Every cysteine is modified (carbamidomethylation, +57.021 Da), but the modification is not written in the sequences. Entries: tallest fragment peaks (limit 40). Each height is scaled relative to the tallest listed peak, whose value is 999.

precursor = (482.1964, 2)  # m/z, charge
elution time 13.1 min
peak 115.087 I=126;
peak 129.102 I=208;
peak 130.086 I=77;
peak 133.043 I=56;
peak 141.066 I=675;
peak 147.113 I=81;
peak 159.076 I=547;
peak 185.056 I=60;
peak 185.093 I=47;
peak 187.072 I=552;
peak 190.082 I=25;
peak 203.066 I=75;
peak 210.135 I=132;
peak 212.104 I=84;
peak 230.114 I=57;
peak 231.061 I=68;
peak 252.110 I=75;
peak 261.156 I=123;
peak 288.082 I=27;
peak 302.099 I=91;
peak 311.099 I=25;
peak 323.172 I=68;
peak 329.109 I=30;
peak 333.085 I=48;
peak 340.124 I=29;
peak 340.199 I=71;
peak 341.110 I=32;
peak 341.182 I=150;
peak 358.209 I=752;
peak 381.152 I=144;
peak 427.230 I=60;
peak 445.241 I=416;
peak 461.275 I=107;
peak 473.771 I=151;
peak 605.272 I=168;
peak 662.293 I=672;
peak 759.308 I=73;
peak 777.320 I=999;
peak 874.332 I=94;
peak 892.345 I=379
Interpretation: ADDGCSPNK (99%)
Formula: C36H58N12O17S | Monoisotopic mass: 962.3764 Da | Error: +2.0 ppm | Intensity explained: 78% | Protein: Ly6/PLAUR domain-containing protein 3 (LYPD3, O95274) | Protein positions: 40-48 | Stretches of unproven order: none
Identified fragments: 147.11 -> y1; 261.16 -> y2; 358.21 -> y3; 445.24 -> y4; 605.27 -> y5; 662.29 -> y6; 777.32 -> y7; 892.35 -> y8; 187.07 -> b2; 302.10 -> b3; 129.10 -> y1-H2O; 130.09 -> y1-NH3; 340.20 -> y3-H2O; 341.18 -> y3-NH3; 427.23 -> y4-H2O; 759.31 -> y7-H2O; 874.33 -> y8-H2O; 341.11 -> b4-H2O; 159.08 -> a2; 185.09 -> int SP; 203.07 -> int DD-CO; 212.10 -> int PN; 231.06 -> int DD; 288.08 -> int DDG; 333.09 -> int DGC; 133.04 -> immonium C(cam)

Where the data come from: Organism(s): Homo sapiens. Experimental condition: material: stimulated saliva; extract: LysC and trypsin digest; method: nano-LC C18 reversed phase, Q Exactive HF, top12 DDA HCD. The peptides result from digestion with trypsin. Fragmentation was done with HCD.